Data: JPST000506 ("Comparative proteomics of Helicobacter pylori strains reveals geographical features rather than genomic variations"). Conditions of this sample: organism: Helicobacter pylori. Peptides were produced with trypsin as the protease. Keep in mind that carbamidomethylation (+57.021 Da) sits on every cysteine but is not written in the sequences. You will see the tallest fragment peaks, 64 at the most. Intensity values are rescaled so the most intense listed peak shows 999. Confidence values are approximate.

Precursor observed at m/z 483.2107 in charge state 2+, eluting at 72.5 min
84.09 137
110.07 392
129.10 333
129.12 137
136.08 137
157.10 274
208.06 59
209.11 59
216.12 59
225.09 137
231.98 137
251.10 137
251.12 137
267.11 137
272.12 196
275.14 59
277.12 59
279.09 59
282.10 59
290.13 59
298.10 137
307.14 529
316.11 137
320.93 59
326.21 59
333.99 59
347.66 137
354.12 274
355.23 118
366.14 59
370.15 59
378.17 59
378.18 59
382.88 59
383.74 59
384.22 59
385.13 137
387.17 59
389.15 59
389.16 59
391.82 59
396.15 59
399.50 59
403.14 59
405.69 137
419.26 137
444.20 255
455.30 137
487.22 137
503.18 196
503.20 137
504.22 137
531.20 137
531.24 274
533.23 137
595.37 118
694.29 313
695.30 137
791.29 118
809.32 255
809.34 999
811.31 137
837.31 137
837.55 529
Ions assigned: 307.14 is y2 +CK, 444.20 is y3 +H, 531.24 is y4 +S, 694.29 is y5 +Y, 347.66 is y5^2+, 809.32 is y6 +D, 157.10 is b2 +GV, 272.12 is b3 +D, 791.29 is y6-H2O, 396.15 is y6-H2O^2+, 504.22 is b5-H2O, 129.10 is a2, 378.17 is int(VDY), 385.13 is int(SHC), 503.18 is int(DYSH), 110.07 is immonium H
Best hit: GVDYSHCK
Match confidence: 0.99
PTMs: only the fixed ones
Elemental formula: C40H60N12O14S
Precursor error: -0.4 ppm
Explained intensity: 37%